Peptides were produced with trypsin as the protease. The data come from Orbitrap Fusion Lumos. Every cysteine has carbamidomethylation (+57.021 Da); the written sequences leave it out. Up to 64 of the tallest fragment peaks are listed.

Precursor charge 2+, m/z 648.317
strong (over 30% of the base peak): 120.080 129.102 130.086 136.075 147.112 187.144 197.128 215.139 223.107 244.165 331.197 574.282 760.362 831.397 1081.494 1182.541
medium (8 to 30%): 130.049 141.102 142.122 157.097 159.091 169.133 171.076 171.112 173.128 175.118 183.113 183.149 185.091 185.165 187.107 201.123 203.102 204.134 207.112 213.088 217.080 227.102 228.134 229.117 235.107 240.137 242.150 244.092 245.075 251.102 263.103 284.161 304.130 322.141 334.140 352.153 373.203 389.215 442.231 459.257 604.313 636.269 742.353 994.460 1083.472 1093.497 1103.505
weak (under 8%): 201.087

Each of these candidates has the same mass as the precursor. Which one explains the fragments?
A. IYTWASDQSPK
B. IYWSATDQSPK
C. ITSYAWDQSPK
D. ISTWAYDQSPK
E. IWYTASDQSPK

The answer is C. Match counts for b and y ions: 6 for A, 6 for B, 11 for C, 8 for D and 6 for E.

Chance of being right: 0.99
Fragment annotation: 129.10 [y(1)-H2O] | 130.09 [y(1)-NH3] | 136.08 [immonium Y] | 147.11 [y(1)] | 157.10 [internal SP-CO] | 159.09 [immonium W] | 185.09 [internal SP] | 187.14 [a(2)] | 197.13 [b(2)-H2O] | 207.11 [internal YA-CO] | 215.14 [b(2)] | 223.11 [internal SY-CO] | 235.11 [internal YA] | 244.09 [internal DQ] | 244.17 [y(2)] | 251.10 [internal SY] | 284.16 [b(3)-H2O] | 304.13 [internal SYA-H2O] | 322.14 [internal SYA] | 331.20 [y(3)] | 334.14 [internal TSY-H2O] | 352.15 [internal TSY] | 442.23 [y(4)-NH3] | 459.26 [y(4)] | 574.28 [y(5)] | 742.35 [y(6)-H2O] | 760.36 [y(6)] | 831.40 [y(7)] | 994.46 [y(8)] | 1081.49 [y(9)] | 1182.54 [y(10)]